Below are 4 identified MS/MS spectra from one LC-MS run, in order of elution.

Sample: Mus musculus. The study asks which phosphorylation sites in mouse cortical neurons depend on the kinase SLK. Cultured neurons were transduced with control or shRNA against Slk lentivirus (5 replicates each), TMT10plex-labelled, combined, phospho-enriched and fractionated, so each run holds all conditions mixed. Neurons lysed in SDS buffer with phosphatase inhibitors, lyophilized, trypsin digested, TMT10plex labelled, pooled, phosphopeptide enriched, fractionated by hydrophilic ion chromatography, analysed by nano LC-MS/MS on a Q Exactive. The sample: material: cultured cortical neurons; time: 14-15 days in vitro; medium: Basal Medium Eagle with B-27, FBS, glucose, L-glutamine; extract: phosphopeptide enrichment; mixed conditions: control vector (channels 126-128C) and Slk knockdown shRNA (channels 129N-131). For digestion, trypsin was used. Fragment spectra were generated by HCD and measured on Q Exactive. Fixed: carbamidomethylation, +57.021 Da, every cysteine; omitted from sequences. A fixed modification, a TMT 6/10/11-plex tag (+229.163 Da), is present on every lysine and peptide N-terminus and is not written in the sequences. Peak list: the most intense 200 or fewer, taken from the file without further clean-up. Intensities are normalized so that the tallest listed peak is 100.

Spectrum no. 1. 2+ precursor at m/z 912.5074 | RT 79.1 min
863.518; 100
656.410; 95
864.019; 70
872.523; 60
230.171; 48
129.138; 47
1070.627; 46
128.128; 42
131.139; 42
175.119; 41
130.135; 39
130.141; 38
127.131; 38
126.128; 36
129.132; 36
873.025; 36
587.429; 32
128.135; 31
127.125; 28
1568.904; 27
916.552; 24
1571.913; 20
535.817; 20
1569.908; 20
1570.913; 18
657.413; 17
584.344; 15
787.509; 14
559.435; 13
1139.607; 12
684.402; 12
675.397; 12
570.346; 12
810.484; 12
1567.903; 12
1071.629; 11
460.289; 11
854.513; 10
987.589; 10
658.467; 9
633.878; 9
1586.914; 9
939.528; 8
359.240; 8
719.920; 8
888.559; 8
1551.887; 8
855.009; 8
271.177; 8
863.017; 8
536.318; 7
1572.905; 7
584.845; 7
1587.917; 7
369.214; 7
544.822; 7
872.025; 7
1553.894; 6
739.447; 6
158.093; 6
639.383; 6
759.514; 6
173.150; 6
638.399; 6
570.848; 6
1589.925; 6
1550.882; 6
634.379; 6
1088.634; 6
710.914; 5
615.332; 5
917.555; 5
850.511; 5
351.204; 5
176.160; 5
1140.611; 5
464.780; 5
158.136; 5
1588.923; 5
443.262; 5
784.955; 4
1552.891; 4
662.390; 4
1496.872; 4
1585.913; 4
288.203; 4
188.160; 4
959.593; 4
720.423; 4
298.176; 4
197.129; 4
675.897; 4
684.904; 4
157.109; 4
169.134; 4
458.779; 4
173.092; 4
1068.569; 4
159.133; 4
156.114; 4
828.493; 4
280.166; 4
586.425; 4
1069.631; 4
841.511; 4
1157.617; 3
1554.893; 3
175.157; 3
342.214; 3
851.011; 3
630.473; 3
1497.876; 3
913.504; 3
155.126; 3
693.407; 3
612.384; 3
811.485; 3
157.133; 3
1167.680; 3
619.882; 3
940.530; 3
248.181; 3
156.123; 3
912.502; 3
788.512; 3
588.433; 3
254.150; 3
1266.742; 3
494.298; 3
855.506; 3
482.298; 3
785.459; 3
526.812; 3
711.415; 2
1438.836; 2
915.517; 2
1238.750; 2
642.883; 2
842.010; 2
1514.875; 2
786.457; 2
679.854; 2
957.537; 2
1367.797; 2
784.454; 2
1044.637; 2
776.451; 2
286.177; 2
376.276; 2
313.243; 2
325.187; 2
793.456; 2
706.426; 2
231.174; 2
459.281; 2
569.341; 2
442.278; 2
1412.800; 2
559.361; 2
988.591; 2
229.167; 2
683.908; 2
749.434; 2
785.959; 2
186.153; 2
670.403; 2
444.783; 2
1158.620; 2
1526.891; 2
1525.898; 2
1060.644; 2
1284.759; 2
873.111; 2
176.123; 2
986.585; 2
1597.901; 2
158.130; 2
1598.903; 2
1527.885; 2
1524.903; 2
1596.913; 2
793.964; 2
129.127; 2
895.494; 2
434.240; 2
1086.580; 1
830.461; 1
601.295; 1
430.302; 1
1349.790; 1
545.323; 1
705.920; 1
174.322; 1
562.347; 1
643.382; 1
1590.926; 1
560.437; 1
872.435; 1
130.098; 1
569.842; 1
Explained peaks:
175.119	y1+ +R
288.203	y2+ +L
359.240	y3+ +A
460.289	y4+ +T
559.361	y5+ +V
656.410	y6+ +P
587.429	b1+ +K
658.467	b2+ +A
787.509	b3+ +E
916.552	b4+ +E
987.589	b5+ +A
157.109	y1-H2O+
158.093	y1-NH3+
271.177	y2-NH3+
342.214	y3-NH3+
442.278	y4-H2O+
443.262	y4-NH3+
638.399	y6-H2O+
639.383	y6-NH3+
739.447	y7-H3PO4+
810.484	y8-H3PO4+
939.528	y9-H3PO4+
1068.569	y10-H3PO4+
1139.607	y11-H3PO4+
1070.627	b6-H3PO4+
535.817	b6-H3PO4++
1167.680	b7-H3PO4+
584.344	b7-H3PO4++
1266.742	b8-H3PO4+
633.878	b8-H3PO4++
1367.797	b9-H3PO4+
684.402	b9-H3PO4++
1438.836	b10-H3PO4+
719.920	b10-H3PO4++
559.435	a1+
630.473	a2+
759.514	a3+
888.559	a4+
959.593	a5+
863.518	precursor-H3PO4++
912.502	precursor++
169.134	int PV-CO
173.092	int TA
197.129	int PV
280.166	int PVT-H2O
286.177	int TAL
298.176	int PVT
369.214	int PVTA
482.298	int PVTAL
230.171	cleaved tag
126.128	tag reporter
127.125	tag reporter
127.131	tag reporter
128.128	tag reporter
128.135	tag reporter
129.127	tag reporter
129.132	tag reporter
129.138	tag reporter
130.135	tag reporter
130.141	tag reporter
131.139	tag reporter
176.123	y1+ 13C
231.174	cleaved tag 13C
536.318	b6-H3PO4++ 13C
560.437	a1+ 13C
584.845	b7-H3PO4++ 13C
588.433	b1+ 13C
634.379	b8-H3PO4++ 13C
657.413	y6+ 13C
684.904	b9-H3PO4++ 13C
720.423	b10-H3PO4++ 13C
788.512	b3+ 13C
811.485	y8-H3PO4+ 13C
864.019	precursor-H3PO4++ 13C
917.555	b4+ 13C
940.530	y9-H3PO4+ 13C
988.591	b5+ 13C
1071.629	b6-H3PO4+ 13C
1140.611	y11-H3PO4+ 13C
Best candidate: KAEEAT[Phospho]PVTALR (0.99)
Chemical formula: C71[13C]8H137N18[15N]2O26P; Bond coverage: 11 of 11; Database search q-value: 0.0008; Neutral mass: 1823.000 Da

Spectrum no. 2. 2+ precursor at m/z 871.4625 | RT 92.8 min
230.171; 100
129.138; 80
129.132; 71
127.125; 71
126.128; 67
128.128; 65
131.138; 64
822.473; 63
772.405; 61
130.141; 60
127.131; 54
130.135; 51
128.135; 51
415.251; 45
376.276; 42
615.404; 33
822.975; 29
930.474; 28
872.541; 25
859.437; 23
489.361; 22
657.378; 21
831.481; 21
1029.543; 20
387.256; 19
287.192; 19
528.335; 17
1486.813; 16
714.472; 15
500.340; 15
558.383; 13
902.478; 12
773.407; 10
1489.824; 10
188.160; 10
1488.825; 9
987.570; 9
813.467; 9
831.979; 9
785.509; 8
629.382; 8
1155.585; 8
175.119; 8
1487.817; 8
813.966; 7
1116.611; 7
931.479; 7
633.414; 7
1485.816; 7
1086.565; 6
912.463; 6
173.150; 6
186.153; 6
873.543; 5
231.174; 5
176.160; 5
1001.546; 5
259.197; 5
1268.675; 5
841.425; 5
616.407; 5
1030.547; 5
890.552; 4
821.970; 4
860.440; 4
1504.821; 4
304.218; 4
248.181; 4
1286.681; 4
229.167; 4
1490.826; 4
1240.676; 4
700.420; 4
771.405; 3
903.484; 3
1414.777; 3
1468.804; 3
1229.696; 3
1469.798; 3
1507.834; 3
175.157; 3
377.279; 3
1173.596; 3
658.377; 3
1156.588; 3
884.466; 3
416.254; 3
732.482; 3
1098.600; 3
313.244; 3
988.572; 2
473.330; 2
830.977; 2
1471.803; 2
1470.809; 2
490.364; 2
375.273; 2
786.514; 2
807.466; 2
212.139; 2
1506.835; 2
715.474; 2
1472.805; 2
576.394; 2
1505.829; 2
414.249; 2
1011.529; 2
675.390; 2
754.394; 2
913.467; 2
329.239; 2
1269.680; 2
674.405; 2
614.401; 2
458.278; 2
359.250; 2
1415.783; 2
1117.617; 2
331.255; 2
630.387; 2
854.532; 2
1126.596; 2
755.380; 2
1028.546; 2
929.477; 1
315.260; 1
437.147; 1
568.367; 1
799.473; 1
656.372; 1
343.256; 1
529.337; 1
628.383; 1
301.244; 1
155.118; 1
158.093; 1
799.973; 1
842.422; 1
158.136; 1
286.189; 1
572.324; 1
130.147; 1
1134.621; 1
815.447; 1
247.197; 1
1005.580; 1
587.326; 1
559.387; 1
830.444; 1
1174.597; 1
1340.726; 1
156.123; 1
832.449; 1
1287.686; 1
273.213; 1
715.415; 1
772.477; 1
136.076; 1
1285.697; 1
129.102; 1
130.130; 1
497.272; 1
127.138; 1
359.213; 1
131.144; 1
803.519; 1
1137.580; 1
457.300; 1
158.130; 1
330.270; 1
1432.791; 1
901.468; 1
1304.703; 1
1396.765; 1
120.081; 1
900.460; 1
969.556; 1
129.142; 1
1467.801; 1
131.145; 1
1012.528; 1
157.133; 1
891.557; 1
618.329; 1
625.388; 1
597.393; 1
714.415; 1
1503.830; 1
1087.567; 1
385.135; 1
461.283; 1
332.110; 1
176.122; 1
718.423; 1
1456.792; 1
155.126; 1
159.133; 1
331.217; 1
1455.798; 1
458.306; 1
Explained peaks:
376.276	y1+ +K
489.361	y2+ +L
287.192	b1+ +G
415.251	b2+ +Q
528.335	b3+ +L
657.378	b4+ +E
772.405	b5+ +D
859.437	b6+ +S
930.474	b7+ +A
1029.543	b8+ +V
1086.565	b9+ +G
359.250	y1-NH3+
558.383	y3-H3PO4+
615.404	y4-H3PO4+
714.472	y5-H3PO4+
785.509	y6-H3PO4+
987.570	y8-H3PO4+
1116.611	y9-H3PO4+
1229.696	y10-H3PO4+
754.394	b5-H2O+
755.380	b5-NH3+
841.425	b6-H2O+
912.463	b7-H2O+
1011.529	b8-H2O+
1155.585	b10-H3PO4+
1268.675	b11-H3PO4+
259.197	a1+
387.256	a2+
500.340	a3+
629.382	a4+
902.478	a7+
1001.546	a8+
822.473	precursor-H3PO4++
332.110	int EDS
230.171	cleaved tag
126.128	tag reporter
127.125	tag reporter
127.131	tag reporter
127.138	tag reporter
128.128	tag reporter
128.135	tag reporter
129.132	tag reporter
129.138	tag reporter
129.142	tag reporter
130.130	tag reporter
130.135	tag reporter
130.141	tag reporter
130.147	tag reporter
131.138	tag reporter
131.144	tag reporter
131.145	tag reporter
231.174	cleaved tag 13C
377.279	y1+ 13C
416.254	b2+ 13C
490.364	y2+ 13C
529.337	b3+ 13C
559.387	y3-H3PO4+ 13C
616.407	y4-H3PO4+ 13C
630.387	a4+ 13C
658.377	b4+ 13C
715.474	y5-H3PO4+ 13C
773.407	b5+ 13C
786.514	y6-H3PO4+ 13C
822.975	precursor-H3PO4++ 13C
842.422	b6-H2O+ 13C
860.440	b6+ 13C
903.484	a7+ 13C
913.467	b7-H2O+ 13C
931.479	b7+ 13C
988.572	y8-H3PO4+ 13C
1012.528	b8-H2O+ 13C
1030.547	b8+ 13C
1087.567	b9+ 13C
1117.617	y9-H3PO4+ 13C
1156.588	b10-H3PO4+ 13C
1269.680	b11-H3PO4+ 13C
Best candidate: GQLEDSAVGS[Phospho]LK (0.99)
Chemical formula: C66[13C]8H127N16[15N]2O27P; Bond coverage: 11 of 11; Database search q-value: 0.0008; Neutral mass: 1740.910 Da

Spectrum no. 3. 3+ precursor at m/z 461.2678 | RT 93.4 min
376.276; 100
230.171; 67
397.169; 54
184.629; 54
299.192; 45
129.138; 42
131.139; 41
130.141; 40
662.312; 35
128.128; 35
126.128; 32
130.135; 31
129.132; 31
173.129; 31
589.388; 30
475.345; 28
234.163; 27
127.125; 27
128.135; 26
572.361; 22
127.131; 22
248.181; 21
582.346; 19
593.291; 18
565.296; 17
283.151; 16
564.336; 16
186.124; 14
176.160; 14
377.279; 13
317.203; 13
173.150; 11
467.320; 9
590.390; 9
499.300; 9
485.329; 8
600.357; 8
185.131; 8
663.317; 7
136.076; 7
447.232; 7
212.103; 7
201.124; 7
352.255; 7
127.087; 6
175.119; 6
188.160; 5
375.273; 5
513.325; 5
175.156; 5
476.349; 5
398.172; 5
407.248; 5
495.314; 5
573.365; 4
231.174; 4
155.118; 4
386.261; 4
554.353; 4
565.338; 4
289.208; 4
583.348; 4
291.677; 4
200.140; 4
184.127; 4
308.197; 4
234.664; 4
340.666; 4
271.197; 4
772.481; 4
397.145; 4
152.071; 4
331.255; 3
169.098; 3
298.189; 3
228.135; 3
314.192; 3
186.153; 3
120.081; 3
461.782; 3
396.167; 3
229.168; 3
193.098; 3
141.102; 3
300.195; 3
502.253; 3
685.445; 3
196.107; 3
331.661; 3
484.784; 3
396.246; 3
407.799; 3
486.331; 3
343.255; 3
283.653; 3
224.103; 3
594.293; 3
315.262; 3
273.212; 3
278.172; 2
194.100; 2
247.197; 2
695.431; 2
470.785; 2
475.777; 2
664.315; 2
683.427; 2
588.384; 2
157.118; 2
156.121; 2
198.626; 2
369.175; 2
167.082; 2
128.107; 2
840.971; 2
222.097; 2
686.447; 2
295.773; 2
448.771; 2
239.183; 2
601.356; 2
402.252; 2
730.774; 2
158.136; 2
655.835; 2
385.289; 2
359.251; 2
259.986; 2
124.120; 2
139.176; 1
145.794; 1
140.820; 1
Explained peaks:
376.276	y1+ +K
475.345	y2+ +V
589.388	y3+ +N
397.169	b1+ +S[Phospho]
593.291	b3+ +PV
359.251	y1-NH3+
572.361	y3-NH3+
685.445	y4-NH3+
772.481	y5-NH3+
396.246	b2-H3PO4+
495.314	b3-H3PO4+
582.346	b4-H3PO4+
662.312	b4-H2O+
695.431	b5-H3PO4+
369.175	a1+
565.296	a3+
230.171	cleaved tag
126.128	tag reporter
127.125	tag reporter
127.131	tag reporter
128.128	tag reporter
128.135	tag reporter
129.132	tag reporter
129.138	tag reporter
130.135	tag reporter
130.141	tag reporter
131.139	tag reporter
231.174	cleaved tag 13C
377.279	y1+ 13C
398.172	b1+ 13C
476.349	y2+ 13C
573.365	y3-NH3+ 13C
583.348	b4-H3PO4+ 13C
590.390	y3+ 13C
594.293	b3+ 13C
663.317	b4-H2O+ 13C
664.315	b4-H2O+ 13C2
686.447	y4-NH3+ 13C
Best candidate: S[Phospho]PVSINVK (0.99)
Chemical formula: C53[13C]8H107N12[15N]2O19P; Bond coverage: 5 of 7; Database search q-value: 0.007; Neutral mass: 1380.782 Da

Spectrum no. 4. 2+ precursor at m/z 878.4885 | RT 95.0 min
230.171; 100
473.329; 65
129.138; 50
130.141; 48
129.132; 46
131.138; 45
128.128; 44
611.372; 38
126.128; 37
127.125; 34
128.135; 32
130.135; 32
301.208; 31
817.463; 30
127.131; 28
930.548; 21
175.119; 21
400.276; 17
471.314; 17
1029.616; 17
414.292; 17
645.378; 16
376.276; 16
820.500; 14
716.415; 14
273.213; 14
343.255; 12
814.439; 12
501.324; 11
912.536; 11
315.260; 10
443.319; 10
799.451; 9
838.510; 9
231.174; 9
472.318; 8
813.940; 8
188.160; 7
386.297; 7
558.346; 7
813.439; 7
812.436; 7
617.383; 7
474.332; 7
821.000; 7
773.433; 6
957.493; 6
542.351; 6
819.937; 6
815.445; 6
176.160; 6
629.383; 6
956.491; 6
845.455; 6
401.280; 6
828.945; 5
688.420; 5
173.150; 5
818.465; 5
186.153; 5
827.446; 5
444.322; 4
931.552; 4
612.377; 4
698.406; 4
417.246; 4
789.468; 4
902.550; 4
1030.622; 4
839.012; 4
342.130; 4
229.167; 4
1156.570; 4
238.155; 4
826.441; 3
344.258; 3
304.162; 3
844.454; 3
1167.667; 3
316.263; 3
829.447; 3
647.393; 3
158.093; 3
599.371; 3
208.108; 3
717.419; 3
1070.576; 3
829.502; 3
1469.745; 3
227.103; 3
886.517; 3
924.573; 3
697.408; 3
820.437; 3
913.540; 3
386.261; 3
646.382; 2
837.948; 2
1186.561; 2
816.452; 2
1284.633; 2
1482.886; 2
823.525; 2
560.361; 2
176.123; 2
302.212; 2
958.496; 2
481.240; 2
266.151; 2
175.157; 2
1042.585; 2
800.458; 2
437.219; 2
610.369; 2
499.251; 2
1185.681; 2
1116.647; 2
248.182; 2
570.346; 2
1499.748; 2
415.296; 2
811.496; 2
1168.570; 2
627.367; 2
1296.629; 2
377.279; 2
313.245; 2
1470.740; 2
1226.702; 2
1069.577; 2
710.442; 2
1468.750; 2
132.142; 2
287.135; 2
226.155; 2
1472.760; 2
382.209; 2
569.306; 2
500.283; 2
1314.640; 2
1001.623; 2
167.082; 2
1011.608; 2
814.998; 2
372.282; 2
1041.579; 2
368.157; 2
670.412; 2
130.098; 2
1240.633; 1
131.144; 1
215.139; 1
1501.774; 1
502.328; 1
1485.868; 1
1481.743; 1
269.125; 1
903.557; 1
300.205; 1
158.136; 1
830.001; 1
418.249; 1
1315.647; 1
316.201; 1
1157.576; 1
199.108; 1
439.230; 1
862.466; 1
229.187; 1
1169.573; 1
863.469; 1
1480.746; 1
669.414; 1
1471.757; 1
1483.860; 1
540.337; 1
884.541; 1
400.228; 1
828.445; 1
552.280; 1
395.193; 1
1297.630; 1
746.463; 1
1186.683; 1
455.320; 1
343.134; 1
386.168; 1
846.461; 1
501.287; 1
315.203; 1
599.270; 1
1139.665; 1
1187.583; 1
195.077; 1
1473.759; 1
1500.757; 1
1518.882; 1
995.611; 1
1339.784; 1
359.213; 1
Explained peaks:
376.276	y1+ +K
473.329	y2+ +P
301.208	b1+ +A
414.292	b2+ +L
501.324	b3+ +S
558.346	b4+ +G
645.378	b5+ +S
716.415	b6+ +A
817.463	b7+ +T
930.548	b8+ +L
1029.616	b9+ +V
1116.647	b10+ +S
455.320	y2-H2O+
542.351	y3-H3PO4+
629.383	y4-H3PO4+
540.337	b4-H2O+
627.367	b5-H2O+
698.406	b6-H2O+
799.451	b7-H2O+
912.536	b8-H2O+
1011.608	b9-H2O+
273.213	a1+
386.297	a2+
617.383	a5+
688.420	a6+
789.468	a7+
902.550	a8+
1001.623	a9+
829.502	precursor-H3PO4++
230.171	cleaved tag
126.128	tag reporter
127.125	tag reporter
127.131	tag reporter
128.128	tag reporter
128.135	tag reporter
129.132	tag reporter
129.138	tag reporter
130.135	tag reporter
130.141	tag reporter
131.138	tag reporter
131.144	tag reporter
132.142	tag reporter 13C
231.174	cleaved tag 13C
302.212	b1+ 13C
377.279	y1+ 13C
415.296	b2+ 13C
474.332	y2+ 13C
502.328	b3+ 13C
646.382	b5+ 13C
717.419	b6+ 13C
800.458	b7-H2O+ 13C
818.465	b7+ 13C
830.001	precursor-H3PO4++ 13C
903.557	a8+ 13C
913.540	b8-H2O+ 13C
931.552	b8+ 13C
1030.622	b9+ 13C
Best candidate: ALSGSATLVSS[Phospho]PK (0.90) or ALSGSATLVS[Phospho]SPK (0.05)
Localization is not certain.
Chemical formula: C68[13C]8H133N16[15N]2O26P; Bond coverage: 12 of 12; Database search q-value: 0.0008; Neutral mass: 1754.962 Da